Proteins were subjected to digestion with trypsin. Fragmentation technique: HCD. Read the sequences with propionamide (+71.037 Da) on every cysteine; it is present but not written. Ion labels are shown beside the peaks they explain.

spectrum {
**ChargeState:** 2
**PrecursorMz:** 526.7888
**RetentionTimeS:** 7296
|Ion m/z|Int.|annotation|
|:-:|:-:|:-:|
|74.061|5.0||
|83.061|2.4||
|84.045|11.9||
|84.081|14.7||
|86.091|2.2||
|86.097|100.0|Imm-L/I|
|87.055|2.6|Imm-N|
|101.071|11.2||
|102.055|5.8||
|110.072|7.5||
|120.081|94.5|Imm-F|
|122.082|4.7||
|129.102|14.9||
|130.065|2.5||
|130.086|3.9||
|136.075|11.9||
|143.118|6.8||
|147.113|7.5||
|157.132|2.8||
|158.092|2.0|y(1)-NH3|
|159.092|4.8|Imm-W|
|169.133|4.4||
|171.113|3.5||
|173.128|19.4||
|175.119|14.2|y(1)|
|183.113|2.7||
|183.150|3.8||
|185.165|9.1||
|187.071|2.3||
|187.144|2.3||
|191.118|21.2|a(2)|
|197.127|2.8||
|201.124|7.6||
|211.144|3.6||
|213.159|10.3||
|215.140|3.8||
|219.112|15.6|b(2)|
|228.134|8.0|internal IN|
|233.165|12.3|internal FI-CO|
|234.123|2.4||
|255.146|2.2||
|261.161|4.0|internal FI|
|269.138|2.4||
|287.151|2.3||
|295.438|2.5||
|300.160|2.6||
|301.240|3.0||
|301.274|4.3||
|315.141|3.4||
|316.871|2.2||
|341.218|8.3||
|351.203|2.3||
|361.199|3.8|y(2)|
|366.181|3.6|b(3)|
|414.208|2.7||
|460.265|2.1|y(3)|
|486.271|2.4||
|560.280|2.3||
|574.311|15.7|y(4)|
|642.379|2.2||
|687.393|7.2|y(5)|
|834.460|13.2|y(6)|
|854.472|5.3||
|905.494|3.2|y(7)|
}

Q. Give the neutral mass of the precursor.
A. Subtract 1.00728 from the m/z and multiply the result by 2: 1051.563 Da.

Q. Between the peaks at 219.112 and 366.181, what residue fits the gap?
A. The separation is 147.069, consistent with phenylalanine (F) at residue mass 147.068.

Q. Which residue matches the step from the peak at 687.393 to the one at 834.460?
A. Difference 147.067, in line with phenylalanine (F) (residue mass 147.068).

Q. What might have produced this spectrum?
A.
* FAFINVWR 0.99